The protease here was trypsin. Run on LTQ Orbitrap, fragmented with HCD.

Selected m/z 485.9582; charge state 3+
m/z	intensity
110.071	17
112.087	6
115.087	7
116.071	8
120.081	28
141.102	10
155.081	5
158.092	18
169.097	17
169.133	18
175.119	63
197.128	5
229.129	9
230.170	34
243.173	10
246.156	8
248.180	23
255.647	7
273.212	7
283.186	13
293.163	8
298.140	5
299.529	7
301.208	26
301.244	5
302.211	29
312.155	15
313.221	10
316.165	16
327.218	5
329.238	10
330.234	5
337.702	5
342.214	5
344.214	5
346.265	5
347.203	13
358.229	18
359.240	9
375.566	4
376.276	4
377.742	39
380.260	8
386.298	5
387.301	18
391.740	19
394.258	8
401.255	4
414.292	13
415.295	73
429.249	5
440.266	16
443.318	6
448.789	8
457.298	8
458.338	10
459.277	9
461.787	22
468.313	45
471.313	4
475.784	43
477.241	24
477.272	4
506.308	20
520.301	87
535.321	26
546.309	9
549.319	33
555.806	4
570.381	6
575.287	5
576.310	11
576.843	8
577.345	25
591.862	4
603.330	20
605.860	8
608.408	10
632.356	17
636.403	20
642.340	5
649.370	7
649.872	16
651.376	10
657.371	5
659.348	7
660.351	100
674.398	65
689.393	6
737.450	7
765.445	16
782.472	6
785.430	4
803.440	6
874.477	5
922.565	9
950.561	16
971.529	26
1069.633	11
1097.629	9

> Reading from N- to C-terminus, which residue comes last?
Arginine (R).

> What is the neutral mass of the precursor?
The expression (m/z − 1.00728) × 3 evaluates to 1454.853 Da.

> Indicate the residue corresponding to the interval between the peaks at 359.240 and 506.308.
The gap equals 147.068 and corresponds to phenylalanine (F), which has a residue mass of 147.068.

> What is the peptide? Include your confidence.
[+229.1629]-VRPAEPAFLAR (0.99)

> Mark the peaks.
* 175.119 = y1
* 246.156 = y2
* 359.240 = y3
* 506.308 = y4
* 577.345 = y5
* 674.398 = y6
* 337.702 = y6^2+
* 803.440 = y7
* 874.477 = y8
* 971.529 = y9
* 329.238 = b1
* 243.173 = b2^2+
* 327.218 = b4^2+
* 782.472 = b5
* 391.740 = b5^2+
* 440.266 = b6^2+
* 950.561 = b7
* 475.784 = b7^2+
* 1097.629 = b8
* 549.319 = b8^2+
* 605.860 = b9^2+
* 158.092 = y1-NH3
* 229.129 = y2-NH3
* 342.214 = y3-NH3
* 657.371 = y6-NH3
* 785.430 = y7-H2O
* 555.806 = y10-NH3^2+
* 468.313 = b2-NH3
* 283.186 = b3-NH3^2+
* 636.403 = b4-NH3
* 765.445 = b5-NH3
* 301.244 = a1
* 922.565 = a7
* 1069.633 = a8
* 298.140 = int. PAE
* 316.165 = int. PAF
* 429.249 = int. PAFL
* 112.087 = imm. R-NH3
* 120.081 = imm. F
* 230.170 = tag ion

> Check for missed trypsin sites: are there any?
Zero missed sites.

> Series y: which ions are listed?
y1, y2, y3, y4, y5, y6, y7, y8 and y9.